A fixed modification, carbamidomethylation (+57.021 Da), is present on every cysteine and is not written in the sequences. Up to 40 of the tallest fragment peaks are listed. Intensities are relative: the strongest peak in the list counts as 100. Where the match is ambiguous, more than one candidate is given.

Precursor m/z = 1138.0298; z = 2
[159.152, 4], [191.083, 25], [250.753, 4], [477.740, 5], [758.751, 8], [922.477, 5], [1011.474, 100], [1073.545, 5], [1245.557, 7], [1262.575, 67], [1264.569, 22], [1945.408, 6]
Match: [-17.0265]-QMRGGFSGM[+15.9949]LSLHVNGDWQR - 0.30; [-17.0265]-QM[+15.9949]RGGFSGMLSLHVNGDWQR - 0.30
Positional isomers that this scan does not fully resolve.
Observed mass: 2274.045 Da
Annotated peaks for the first candidate: y(8) = 1011.474 | b(12) = 1264.569

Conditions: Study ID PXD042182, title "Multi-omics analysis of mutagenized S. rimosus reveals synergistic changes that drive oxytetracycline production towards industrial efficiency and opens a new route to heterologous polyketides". The sample analysed here came from Streptomyces rimosus subsp. rimosus. Recorded for this sample: material: cells. Cleavage enzyme: trypsin. Instrument = Q Exactive HF. Charge deconvolution was applied to those fragments whose charge was readable.